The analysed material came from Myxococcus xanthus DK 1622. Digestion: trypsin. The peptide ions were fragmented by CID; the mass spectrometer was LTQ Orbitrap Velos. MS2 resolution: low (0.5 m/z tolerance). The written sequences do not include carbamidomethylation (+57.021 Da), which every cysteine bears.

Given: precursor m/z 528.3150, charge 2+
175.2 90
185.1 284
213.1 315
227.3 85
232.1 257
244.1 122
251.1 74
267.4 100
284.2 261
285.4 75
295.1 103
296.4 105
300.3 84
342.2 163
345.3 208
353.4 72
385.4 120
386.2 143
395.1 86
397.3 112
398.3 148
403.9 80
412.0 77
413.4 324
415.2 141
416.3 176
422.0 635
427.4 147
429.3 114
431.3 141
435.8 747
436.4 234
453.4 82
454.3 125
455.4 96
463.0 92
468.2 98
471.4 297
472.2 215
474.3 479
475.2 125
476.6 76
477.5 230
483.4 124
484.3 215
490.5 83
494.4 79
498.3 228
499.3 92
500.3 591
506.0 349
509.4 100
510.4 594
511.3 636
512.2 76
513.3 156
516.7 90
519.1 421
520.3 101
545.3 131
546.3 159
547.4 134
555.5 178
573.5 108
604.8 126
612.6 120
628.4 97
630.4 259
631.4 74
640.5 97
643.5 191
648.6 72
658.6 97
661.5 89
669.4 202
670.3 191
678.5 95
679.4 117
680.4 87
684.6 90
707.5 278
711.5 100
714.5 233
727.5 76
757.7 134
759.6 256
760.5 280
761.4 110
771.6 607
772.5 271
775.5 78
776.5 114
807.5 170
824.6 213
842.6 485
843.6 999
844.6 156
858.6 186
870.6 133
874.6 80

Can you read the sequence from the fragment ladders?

Precursor m/z = 528.3150, charge = 2+, neutral mass = 1054.615 Da.

y-ion series, C-terminus onward, starting at 19.018 (water plus a proton):
y1 175.2: +156.2 = R
y3 345.3: +170.1 = a gap that could be A + V, or G + L/I
y4 416.3: +71.0 = A
y6 643.5: +227.2 = a gap that could be A + R, or K/Q + V, or L/I + N
y7 714.5: +71.0 = A
y8 843.6: +129.1 = E
Spacing between the final y ion and MH+: 212.0 = a gap that could be D + P, or L/I + V

b ions in order from the N-terminus, measured from a proton (1.007):
b2 213.1: +212.1 = a gap that could be D + P, or L/I + V
b3 342.2: +129.1 = E
b4 413.4: +71.2 = A
b6 640.5: +227.1 = a gap that could be A + R, or K/Q + V, or L/I + N
b7 711.5: +71.0 = A
b8 824.6: +113.1 = L/I
Subtracting water and the last b ion from MH+: 213.0 = a gap that could be G + R, or N + V

From b 824.6, y 175.2 and the neutral mass: 56.8 = G

Together the steps give [212.1]EA[227.1]ALGR, with each open stretch written as its mass. L is written for L/I.

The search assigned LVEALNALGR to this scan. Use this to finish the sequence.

LV weighs 212.152, for the gap of 212.1.
LN weighs 227.127, for the gap of 227.1.
The whole peptide comes to 1054.613 Da, against 1054.615 measured.

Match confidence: confident
Ion assignments:
- 175.2: y1
- 213.1: b2
- 342.2: b3
- 345.3: y3
- 398.3: y4-H2O
- 413.4: b4
- 416.3: y4
- 513.3: y5-NH3
- 519.1: parent-H2O++
- 640.5: b6
- 643.5: y6
- 711.5: b7
- 714.5: y7
- 807.5: b8-NH3
- 824.6: b8
- 843.6: y8
- 844.6: y8 iso1